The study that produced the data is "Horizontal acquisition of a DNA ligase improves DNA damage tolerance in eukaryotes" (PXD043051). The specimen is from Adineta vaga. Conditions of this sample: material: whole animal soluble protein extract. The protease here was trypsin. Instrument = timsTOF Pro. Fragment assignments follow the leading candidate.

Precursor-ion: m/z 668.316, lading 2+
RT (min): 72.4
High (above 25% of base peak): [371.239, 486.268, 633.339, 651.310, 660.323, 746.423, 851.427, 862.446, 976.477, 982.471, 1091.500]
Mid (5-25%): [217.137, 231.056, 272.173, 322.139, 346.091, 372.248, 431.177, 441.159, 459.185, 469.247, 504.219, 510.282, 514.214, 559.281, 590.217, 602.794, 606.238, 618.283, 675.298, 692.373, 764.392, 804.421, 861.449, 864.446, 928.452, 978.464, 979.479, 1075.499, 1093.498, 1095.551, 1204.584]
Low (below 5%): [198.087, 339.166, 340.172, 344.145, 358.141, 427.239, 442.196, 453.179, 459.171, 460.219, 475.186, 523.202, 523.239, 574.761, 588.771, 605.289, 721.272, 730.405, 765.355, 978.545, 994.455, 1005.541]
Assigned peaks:
272.173 y2 +PR
371.239 y3 +V
486.268 y4 +D
633.339 y5 +F
746.423 y6 +L
861.449 y7 +D
976.477 y8 +D
1091.500 y9 +D
1204.584 y10 +L
602.794 y10++
475.186 b4
590.217 b5 +D
469.247 y4-NH3
217.137 a2
344.145 int. LDD
346.091 int. DDD
459.171 int. LDDD
Putative IDs:
* MLDDDLFDVPR - 0.50
* MLDDDIFDVPR - 0.50
I/L variants: identical fragment masses.
Neutral mass: 1334.617 Da